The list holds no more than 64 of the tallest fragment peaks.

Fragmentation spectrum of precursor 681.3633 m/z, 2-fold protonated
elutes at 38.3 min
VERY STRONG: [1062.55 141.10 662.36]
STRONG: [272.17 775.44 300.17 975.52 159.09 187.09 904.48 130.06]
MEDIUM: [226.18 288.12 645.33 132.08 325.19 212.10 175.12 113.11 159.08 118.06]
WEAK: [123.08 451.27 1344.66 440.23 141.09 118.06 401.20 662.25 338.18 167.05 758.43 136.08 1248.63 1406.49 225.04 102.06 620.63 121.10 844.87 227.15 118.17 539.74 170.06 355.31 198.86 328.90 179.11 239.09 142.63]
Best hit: LWSAEIPNIYR, 50%; else LWSAEIPNLYR, 50%
Assignments, assuming the first: y9 = 1062.55; y5 = 662.36; a2 = 272.17; y6 = 775.44; b2 = 300.17; y8 = 975.52; imm W = 159.09; y7 = 904.48; internal-SAE = 288.12; y5-NH3 = 645.33; internal-IPN = 325.19; internal-PN = 212.10; y1 = 175.12; internal-SA = 159.08; y3 = 451.27; b4-H2O = 440.23; internal-SAEI = 401.20; y2 = 338.18; imm Y = 136.08; y10 = 1248.63; imm E = 102.06

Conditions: The sample was digested using trypsin. The method of fragmentation was HCD.